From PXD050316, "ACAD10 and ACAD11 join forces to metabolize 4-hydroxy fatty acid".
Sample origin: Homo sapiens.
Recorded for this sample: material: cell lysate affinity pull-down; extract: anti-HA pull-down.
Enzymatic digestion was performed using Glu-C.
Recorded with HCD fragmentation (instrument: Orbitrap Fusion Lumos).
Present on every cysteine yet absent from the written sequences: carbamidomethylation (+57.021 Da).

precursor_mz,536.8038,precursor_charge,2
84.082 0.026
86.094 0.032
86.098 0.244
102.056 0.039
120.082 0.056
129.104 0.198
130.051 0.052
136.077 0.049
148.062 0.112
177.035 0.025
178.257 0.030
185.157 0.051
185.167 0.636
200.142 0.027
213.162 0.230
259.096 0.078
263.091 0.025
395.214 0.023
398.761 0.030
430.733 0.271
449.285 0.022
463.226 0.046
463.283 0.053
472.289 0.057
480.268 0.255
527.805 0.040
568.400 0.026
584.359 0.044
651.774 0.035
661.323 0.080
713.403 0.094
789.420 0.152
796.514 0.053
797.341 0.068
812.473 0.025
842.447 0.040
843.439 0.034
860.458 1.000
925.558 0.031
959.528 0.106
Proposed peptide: LVAKRVEEE
Confidence: very strong, 99%
Other candidates: none in contention
Precursor error: +0.6 ppm; Matched intensity: 81%; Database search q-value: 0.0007; From protein: Arginine and glutamate-rich protein 1 (ARGLU1, Q9NWB6); Taxon: Homo sapiens
Fragment ions: y7 at 860.458, a2 at 185.167, y7++ at 430.733, y8++ at 480.268, Imm-L/I at 86.098, b2 at 213.162, y6 at 789.420, y1 at 148.062, y8 at 959.528, y5 at 661.323, y2-H2O at 259.096, b7 at 796.514, b8++ at 463.283, y1-H2O at 130.051, y7-H2O at 842.447, precursor-H2O++ at 527.805, Imm-E at 102.056, y7-NH3 at 843.439, b8 at 925.558, b7++ at 398.761, int. AK at 200.142, b5 at 568.400, Imm-K-NH3 at 84.082, y6++ at 395.214